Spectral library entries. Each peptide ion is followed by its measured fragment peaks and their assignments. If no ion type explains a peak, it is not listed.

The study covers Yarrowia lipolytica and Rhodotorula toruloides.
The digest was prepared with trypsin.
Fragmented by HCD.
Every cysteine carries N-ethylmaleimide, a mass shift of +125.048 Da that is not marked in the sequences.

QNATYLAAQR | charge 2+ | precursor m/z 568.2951
136.075	3	imm. Y
175.118	9	y1
225.097	7	b2-H2O
226.081	10	b2-NH3
243.107	12	b2
296.136	4	b3-H2O
297.120	4	b3-NH3
303.178	5	y2
314.145	7	b3
374.212	12	y3
397.179	4	b4-H2O
398.165	12	b4-NH3
445.250	38	y4
558.334	37	y5
559.289	100	precursor-H2O^2
561.234	4	b5-NH3
721.398	42	y6
822.443	33	y7
893.480	29	y8
1007.523	6	y9
Certainty: 0.99